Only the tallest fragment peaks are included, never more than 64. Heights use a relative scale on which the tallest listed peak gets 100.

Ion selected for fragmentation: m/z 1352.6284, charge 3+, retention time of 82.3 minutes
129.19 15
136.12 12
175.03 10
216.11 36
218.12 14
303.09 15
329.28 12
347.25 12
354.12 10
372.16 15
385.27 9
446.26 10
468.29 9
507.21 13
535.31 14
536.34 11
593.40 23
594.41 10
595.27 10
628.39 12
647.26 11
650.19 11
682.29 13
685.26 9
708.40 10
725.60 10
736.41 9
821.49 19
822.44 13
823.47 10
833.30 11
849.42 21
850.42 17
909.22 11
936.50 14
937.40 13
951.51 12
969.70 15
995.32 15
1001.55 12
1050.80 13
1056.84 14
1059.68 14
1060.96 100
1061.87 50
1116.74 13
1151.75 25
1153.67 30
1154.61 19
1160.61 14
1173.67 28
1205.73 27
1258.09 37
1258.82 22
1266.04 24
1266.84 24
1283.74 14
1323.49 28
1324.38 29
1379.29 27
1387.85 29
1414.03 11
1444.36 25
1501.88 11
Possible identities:
1. SQSSYESVTSIIQN(+0.98)GQNDQGDRQPEEQLDLDFVEAK (prob. 55%)
2. SQSSYESVTSIIQNGQNDQGDRQ(+0.98)PEEQLDLDFVEAK (prob. 10%)
3. SQSSYESVTSIIQNGQNDQGDRQPEEQ(+0.98)LDLDFVEAK (prob. 10%)
4. SQSSYESVTSIIQNGQNDQ(+0.98)GDRQPEEQLDLDFVEAK (prob. 5%)
5. none of these (prob. 20%)
Localization is not certain.
Assignments for the first candidate: 218.12 (y2 +AK), 347.25 (y3 +E), 446.26 (y4 +V), 593.40 (y5 +F), 708.40 (y6 +D), 821.49 (y7 +L), 936.50 (y8 +D), 909.22 (y15^2+), 1116.74 (y19^2+), 1173.67 (y20^2+ +N), 1266.04 (y22^2+ +GQ), 1387.85 (y24^2+ +QN(+0.98)), 1444.36 (y25^2+ +I), 216.11 (b2 +SQ), 303.09 (b3 +S), 682.29 (b6 +SYE), 129.19 (y1-H2O), 329.28 (y3-H2O), 1160.61 (y10-NH3), 372.16 (b4-H2O), 535.31 (b5-H2O), 951.51 (b9-H2O), 136.12 (Imm-Y), 594.41 (y5 M+1), 822.44 (y7 M+1)

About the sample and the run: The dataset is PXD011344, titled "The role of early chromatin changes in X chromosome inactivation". The biological material was derived from Mus musculus. Conditions of this sample: strain: TX1072 female embryonic stem cell line or derived clone; material: embryonic stem cell nuclear extract; extract: anti-FLAG immunoprecipitation, on-bead digest. Proteins were cut into peptides with trypsin. Data were collected with HCD fragmentation on Orbitrap Fusion. Fragment masses are of low resolution, good to about 0.5 m/z.